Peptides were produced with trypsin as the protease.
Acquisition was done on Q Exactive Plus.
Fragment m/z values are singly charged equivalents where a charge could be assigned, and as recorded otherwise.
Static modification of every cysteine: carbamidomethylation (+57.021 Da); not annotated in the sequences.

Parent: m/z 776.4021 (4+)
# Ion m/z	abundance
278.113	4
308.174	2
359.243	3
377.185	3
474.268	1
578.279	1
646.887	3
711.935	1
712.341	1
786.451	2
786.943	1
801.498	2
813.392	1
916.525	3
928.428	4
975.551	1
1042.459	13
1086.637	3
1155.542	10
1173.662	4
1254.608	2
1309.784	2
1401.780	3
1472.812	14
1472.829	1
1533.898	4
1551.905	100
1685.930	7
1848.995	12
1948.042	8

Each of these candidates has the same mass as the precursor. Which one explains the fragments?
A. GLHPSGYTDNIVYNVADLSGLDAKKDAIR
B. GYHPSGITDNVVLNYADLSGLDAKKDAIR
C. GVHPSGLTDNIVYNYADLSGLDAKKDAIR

A (GLHPSGYTDNIVYNVADLSGLDAKKDAIR). In terms of matched b and y ions, the counts are 20 for A, 12 for B and 8 for C.

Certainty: 0.99
Ions assigned:
- internal-YN, 278.113
- b3, 308.174
- y3, 359.243
- internal-VYN, 377.185
- y4, 474.268
- b11^2+, 578.279
- b7, 712.341
- y15^2+, 786.451
- y7, 801.498
- b8, 813.392
- y8, 916.525
- b9, 928.428
- b10, 1042.459
- y10, 1086.637
- b11, 1155.542
- y11, 1173.662
- b12, 1254.608
- y13, 1401.780
- y14, 1472.812
- y16, 1685.930
- y17, 1848.995
- y18, 1948.042